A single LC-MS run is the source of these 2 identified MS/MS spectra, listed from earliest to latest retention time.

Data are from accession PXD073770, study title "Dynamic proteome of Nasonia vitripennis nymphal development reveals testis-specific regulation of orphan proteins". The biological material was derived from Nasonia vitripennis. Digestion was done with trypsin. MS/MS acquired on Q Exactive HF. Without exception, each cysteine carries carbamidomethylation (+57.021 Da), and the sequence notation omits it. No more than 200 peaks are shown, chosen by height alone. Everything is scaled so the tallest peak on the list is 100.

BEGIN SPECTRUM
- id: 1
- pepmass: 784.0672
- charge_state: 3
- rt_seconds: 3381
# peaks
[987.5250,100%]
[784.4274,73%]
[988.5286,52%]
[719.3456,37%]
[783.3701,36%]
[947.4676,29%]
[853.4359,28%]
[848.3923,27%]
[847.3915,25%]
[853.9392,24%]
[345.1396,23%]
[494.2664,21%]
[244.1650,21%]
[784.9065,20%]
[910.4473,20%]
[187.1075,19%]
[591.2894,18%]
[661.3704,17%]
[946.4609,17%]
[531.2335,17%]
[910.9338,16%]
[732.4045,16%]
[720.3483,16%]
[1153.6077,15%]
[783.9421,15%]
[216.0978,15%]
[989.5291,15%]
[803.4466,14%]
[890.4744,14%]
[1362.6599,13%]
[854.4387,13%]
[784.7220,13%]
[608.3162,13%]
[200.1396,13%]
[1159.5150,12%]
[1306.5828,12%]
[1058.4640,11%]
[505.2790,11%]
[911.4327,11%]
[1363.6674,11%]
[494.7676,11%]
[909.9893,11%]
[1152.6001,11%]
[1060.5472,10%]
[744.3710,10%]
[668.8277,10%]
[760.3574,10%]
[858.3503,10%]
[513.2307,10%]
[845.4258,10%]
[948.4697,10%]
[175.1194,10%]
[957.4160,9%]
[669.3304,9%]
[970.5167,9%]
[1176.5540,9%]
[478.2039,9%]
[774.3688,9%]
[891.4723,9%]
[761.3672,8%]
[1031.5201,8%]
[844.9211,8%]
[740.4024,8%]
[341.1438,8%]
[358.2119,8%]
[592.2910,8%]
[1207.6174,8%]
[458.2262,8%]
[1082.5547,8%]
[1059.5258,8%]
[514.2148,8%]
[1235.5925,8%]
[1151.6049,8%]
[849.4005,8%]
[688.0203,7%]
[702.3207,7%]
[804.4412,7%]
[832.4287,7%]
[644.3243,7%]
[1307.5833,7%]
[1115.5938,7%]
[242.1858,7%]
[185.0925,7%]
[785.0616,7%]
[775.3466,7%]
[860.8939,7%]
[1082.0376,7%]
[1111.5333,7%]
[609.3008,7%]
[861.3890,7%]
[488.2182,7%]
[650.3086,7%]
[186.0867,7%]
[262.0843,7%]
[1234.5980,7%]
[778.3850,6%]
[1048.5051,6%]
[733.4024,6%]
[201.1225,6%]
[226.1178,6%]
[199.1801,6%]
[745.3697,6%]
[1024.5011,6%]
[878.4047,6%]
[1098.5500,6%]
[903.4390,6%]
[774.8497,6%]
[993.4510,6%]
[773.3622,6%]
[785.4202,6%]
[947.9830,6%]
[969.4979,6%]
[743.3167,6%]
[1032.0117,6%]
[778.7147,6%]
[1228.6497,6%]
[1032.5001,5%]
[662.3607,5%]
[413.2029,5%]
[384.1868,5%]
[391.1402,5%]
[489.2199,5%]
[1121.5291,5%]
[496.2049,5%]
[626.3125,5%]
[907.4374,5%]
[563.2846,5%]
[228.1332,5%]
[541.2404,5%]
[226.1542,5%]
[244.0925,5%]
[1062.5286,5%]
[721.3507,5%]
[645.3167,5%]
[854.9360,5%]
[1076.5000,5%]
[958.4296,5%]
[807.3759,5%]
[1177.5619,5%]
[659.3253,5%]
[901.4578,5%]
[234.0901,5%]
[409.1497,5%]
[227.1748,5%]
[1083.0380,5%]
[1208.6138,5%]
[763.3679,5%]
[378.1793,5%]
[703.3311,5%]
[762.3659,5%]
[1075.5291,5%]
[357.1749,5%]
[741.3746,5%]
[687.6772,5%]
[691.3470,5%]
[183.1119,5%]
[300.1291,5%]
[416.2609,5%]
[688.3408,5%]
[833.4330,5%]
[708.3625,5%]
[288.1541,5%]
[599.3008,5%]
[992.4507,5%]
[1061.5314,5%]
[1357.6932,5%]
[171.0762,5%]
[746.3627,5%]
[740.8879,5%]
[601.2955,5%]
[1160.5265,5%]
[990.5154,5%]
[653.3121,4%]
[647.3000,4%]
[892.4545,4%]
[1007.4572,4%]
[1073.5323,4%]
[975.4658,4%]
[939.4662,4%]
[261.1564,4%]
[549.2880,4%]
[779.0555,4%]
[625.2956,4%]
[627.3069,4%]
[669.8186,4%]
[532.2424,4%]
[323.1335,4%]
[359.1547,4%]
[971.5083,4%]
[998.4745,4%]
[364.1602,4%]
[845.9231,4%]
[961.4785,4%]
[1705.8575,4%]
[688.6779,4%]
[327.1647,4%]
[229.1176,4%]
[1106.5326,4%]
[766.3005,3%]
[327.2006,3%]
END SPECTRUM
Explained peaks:
- y2, 244.1650
- y3, 358.2119
- y4, 505.2790
- y6, 661.3704
- y7, 732.4045
- y8, 803.4466
- y9, 890.4744
- y10, 987.5250
- y10²⁺, 494.2664
- y11, 1115.5938
- y12, 1228.6497
- y14²⁺, 740.4024
- y16, 1705.8575
- y16²⁺, 853.4359
- y17²⁺, 909.9893
- y19²⁺, 1031.5201
- y19³⁺, 688.0203
- y20²⁺, 1082.0376
- b2, 187.1075
- b3, 288.1541
- b5, 531.2335
- b6, 644.3243
- b7, 741.3746
- b10, 1121.5291
- b11, 1234.5980
- b12, 1362.6599
- b16²⁺, 844.9211
- y2-H2O, 226.1542
- y10-H2O, 969.4979
- y10-NH3, 970.5167
- y11-NH3, 1098.5500
- y11-H2O²⁺, 549.2880
- y17-NH3²⁺, 901.4578
- y20-NH3²⁺, 1073.5323
- b4-H2O, 384.1868
- b5-H2O, 513.2307
- b5-NH3, 514.2148
- b6-H2O, 626.3125
- b6-NH3, 627.3069
- b11-NH3²⁺, 609.3008
- internal AGV, 228.1332
- internal PSAA, 327.1647
- internal TNE, 345.1396
- internal NEI, 357.1749
- internal PEH, 364.1602
- internal TNEI, 458.2262
- internal PEHN, 478.2039
- internal PEHNL, 591.2894
- internal PEHNLQ, 719.3456
- y10²⁺+i, 494.7676
- internal PEHNL+i, 592.2910
- internal PEHNLQ+i, 720.3483
- internal PEHNLQ+2i, 721.3507
- y7+i, 733.4024
- b16²⁺+i, 845.4258
- b16²⁺+2i, 845.9231
- y16²⁺+i, 853.9392
- y16²⁺+2i, 854.4387
- y16²⁺+3i, 854.9360
- y9+i, 891.4723
- y10+i, 988.5286
- y10+2i, 989.5291
- b11+i, 1235.5925
- b12+i, 1363.6674
Proposed peptide: SVTNEIPEHNLQPSAAGVFNPK picked at isotope +1 - 99%
Formula: C103H161N29O34
Share of listed intensity explained: 42%

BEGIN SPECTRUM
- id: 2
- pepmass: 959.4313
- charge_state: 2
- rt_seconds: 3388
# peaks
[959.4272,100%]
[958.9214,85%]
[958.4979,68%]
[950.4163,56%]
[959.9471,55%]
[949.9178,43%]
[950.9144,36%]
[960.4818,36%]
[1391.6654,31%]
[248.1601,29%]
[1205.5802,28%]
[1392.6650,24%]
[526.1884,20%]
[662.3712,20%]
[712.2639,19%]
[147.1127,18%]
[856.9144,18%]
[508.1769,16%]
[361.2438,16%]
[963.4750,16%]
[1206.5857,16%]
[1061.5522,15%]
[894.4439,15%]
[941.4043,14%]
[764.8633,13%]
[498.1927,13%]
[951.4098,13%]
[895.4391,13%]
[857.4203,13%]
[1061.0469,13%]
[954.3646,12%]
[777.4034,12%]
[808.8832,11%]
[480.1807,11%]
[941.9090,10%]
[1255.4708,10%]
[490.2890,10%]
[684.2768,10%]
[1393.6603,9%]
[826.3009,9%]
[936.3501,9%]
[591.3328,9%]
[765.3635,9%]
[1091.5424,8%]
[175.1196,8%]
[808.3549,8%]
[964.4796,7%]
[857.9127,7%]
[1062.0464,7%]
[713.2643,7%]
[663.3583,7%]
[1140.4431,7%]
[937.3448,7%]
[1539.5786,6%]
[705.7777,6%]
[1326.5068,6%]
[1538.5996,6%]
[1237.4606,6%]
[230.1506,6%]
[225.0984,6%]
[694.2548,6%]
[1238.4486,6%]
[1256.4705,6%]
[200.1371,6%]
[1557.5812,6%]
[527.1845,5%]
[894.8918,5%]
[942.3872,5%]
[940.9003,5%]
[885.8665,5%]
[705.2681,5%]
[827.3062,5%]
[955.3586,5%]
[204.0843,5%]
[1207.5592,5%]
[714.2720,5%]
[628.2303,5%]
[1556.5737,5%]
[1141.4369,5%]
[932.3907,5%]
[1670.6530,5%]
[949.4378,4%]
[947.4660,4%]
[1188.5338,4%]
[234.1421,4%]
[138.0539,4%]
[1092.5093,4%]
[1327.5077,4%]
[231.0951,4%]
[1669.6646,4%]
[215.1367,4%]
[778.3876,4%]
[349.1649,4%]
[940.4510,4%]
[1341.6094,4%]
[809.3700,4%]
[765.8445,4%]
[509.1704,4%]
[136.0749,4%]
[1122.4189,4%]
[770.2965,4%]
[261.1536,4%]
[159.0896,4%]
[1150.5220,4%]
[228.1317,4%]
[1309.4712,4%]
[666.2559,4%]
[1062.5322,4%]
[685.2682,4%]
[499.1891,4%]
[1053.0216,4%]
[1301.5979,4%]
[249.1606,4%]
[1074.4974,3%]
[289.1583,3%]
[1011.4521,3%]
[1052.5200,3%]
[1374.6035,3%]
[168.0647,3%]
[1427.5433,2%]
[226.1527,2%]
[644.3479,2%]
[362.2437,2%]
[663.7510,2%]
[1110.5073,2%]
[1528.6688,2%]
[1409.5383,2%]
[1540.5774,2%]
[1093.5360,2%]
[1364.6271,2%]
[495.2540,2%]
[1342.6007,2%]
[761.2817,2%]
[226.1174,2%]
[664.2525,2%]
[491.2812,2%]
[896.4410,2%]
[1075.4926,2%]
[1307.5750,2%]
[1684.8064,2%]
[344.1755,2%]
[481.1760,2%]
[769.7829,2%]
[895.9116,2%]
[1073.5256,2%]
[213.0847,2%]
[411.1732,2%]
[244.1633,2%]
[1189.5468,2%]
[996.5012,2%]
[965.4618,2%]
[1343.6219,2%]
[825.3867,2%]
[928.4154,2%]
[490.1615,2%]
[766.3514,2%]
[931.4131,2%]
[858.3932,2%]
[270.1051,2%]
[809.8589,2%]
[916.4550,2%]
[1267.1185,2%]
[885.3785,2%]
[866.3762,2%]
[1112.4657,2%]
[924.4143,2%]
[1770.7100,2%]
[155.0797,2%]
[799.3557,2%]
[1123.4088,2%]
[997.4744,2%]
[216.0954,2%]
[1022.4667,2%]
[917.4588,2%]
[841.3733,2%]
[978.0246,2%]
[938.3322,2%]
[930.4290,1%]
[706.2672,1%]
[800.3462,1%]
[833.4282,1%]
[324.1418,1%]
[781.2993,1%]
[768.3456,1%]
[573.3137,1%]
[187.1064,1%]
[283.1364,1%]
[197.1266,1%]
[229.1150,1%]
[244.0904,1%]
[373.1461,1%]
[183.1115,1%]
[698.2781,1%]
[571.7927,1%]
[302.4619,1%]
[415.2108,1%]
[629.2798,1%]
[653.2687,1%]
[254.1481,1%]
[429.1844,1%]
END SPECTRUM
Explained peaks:
- y1, 147.1127
- y2, 248.1601
- y3, 361.2438
- y4, 490.2890
- y5, 591.3328
- y6, 662.3712
- y7, 777.4034
- y8, 963.4750
- y9, 1091.5424
- y10, 1205.5802
- y11, 1391.6654
- y12²⁺, 764.8633
- b5, 526.1884
- b6, 712.2639
- b7, 826.3009
- b8, 954.3646
- b9, 1140.4431
- b10, 1255.4708
- b10²⁺, 628.2303
- b11, 1326.5068
- b11²⁺, 663.7510
- b12, 1427.5433
- b13, 1556.5737
- b14, 1669.6646
- b15, 1770.7100
- b15²⁺, 885.8665
- y2-H2O, 230.1506
- y5-H2O, 573.3137
- y6-H2O, 644.3479
- y9-H2O, 1073.5256
- y9-NH3, 1074.4974
- y10-NH3, 1188.5338
- y11-NH3, 1374.6035
- y13-H2O²⁺, 799.3557
- y15-H2O²⁺, 885.3785
- b5-H2O, 508.1769
- b6-H2O, 694.2548
- b8-H2O, 936.3501
- b9-H2O, 1122.4189
- b9-NH3, 1123.4088
- b10-H2O, 1237.4606
- b10-NH3, 1238.4486
- b11-NH3, 1309.4712
- b12-H2O, 1409.5383
- b12-H2O²⁺, 705.2681
- b12-NH3²⁺, 705.7777
- b13-H2O, 1538.5996
- b13-NH3, 1539.5786
- b13-H2O²⁺, 769.7829
- b13-NH3²⁺, 770.2965
- a5, 498.1927
- prec-H2O²⁺, 949.9178
- prec-NH3²⁺, 950.4163
- prec²⁺, 958.9214
- internal LT-H2O, 197.1266
- internal TE-H2O, 213.0847
- internal LT, 215.1367
- internal SH, 225.0984
- internal TE, 231.0951
- internal HW, 324.1418
- internal SHW, 411.1732
- internal WNQ, 429.1844
- immonium W, 159.0896
- y2+i, 249.1606
- y3+i, 362.2437
- b11²⁺+i, 664.2525
- b6+i, 713.2643
- b6+2i, 714.2720
- y12²⁺+i, 765.3635
- b7+i, 827.3062
- prec-NH3²⁺+i, 950.9144
- prec-NH3²⁺+2i, 951.4098
- prec²⁺+i, 959.4272
- y8+i, 964.4796
- y9-NH3+i, 1075.4926
- b9+i, 1141.4369
- y10-NH3+i, 1189.5468
- y10+i, 1206.5857
- b10+i, 1256.4705
- b11+i, 1327.5077
- y11+i, 1392.6650
- y11+2i, 1393.6603
- b13-NH3+i, 1540.5774
- b13+i, 1557.5812
Proposed peptide: EGDSHWNQWDATELTK picked at isotope +1 - 99%
Formula: C83H117N23O30
Share of listed intensity explained: 61%
Protein match: S-formylglutathione hydrolase (A0A7M7Q0H1)